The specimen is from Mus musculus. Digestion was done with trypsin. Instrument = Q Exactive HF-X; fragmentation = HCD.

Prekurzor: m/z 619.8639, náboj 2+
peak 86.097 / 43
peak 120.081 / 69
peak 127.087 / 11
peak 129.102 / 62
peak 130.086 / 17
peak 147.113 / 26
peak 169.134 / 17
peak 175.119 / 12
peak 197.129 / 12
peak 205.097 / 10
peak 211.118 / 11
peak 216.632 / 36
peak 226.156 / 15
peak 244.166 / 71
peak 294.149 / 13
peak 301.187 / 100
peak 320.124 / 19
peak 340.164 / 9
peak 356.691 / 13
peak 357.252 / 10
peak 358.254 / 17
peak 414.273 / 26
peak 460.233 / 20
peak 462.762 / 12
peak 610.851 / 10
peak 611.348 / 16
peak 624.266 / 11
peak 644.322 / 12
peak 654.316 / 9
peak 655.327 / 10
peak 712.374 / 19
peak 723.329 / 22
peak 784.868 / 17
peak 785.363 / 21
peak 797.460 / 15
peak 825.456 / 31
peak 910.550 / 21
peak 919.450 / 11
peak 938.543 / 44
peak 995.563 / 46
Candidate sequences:
#1 ARELNQLLGPK, probability 0.99
PTMs: none
Formula: C54H95N17O16
Precursor error: -0.8 ppm
Share of listed intensity explained: 60%
Bonds covered: 5 of 10
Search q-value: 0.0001
Protein match: N-acyl-aromatic-L-amino acid amidohydrolase (carboxylate-forming) (Acy3, Q91XE4)
Species: Mus musculus
Precursor neutral mass: 1237.713 Da
Peaks accounted for:
peak 86.097 / 43 (imm. L/I)
peak 120.081 / 69 (none)
peak 127.087 / 11 (none)
peak 129.102 / 62 (y1-H2O)
peak 130.086 / 17 (y1-NH3)
peak 147.113 / 26 (y1)
peak 169.134 / 17 (none)
peak 175.119 / 12 (none)
peak 197.129 / 12 (none)
peak 205.097 / 10 (none)
peak 211.118 / 11 (b2-NH3)
peak 216.632 / 36 (none)
peak 226.156 / 15 (y2-H2O)
peak 244.166 / 71 (y2)
peak 294.149 / 13 (none)
peak 301.187 / 100 (y3)
peak 320.124 / 19 (none)
peak 340.164 / 9 (b3-NH3)
peak 356.691 / 13 (b6^2)
peak 357.252 / 10 (none)
peak 358.254 / 17 (none)
peak 414.273 / 26 (y4)
peak 460.233 / 20 (none)
peak 462.762 / 12 (none)
peak 610.851 / 10 (none)
peak 611.348 / 16 (precursor-NH3^2)
peak 624.266 / 11 (none)
peak 644.322 / 12 (none)
peak 654.316 / 9 (none)
peak 655.327 / 10 (none)
peak 712.374 / 19 (b6)
peak 723.329 / 22 (none)
peak 784.868 / 17 (none)
peak 785.363 / 21 (none)
peak 797.460 / 15 (a7)
peak 825.456 / 31 (b7)
peak 910.550 / 21 (a8)
peak 919.450 / 11 (none)
peak 938.543 / 44 (b8)
peak 995.563 / 46 (b9)